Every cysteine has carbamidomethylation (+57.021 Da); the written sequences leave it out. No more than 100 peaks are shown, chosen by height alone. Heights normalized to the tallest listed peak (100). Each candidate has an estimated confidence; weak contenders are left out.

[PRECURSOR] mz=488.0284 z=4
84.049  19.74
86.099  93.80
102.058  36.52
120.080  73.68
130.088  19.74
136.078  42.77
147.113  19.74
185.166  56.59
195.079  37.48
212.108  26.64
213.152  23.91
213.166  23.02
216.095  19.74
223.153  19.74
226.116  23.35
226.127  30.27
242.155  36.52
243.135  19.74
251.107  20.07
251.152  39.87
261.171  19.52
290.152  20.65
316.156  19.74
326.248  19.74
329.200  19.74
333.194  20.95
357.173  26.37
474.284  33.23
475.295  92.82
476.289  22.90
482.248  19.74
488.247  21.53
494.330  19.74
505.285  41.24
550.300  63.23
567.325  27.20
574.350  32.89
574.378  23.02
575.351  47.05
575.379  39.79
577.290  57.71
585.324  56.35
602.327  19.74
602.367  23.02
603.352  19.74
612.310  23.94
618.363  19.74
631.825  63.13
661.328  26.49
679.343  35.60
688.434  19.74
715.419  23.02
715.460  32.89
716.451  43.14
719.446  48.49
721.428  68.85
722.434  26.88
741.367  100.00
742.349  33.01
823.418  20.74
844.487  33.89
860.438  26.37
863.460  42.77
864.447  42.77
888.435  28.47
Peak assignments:
mz,ion
147.113,y1
474.284,y4
844.487,y7
326.248,b3
494.330,b5
719.446,b7
130.088,y1-NH3
585.324,y5-NH3
185.166,a2
86.099,imm(L/I)
Shortlist: {"LVLPAPQISDAELQEVVK": "90%"}
PTMs: none | Chemical formula: C88H149N21O28 | Precursor error: -1.8 ppm | Backbone bonds with an ion: 6 of 17 | Protein: Cell division cycle 5-like protein (CDC5L, Q99459) | Location: 295-312 | Residues whose order the peaks leave open: L1-L3, P4-A5, P6-Q7, I8-A11, E12-Q14, E15-V17

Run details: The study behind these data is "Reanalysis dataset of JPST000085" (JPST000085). Taxonomy: Homo sapiens. Sample conditions: strain: 585A1 induced pluripotent stem cell line; material: cells. The digest was prepared with trypsin. MS/MS acquired on TripleTOF 5600.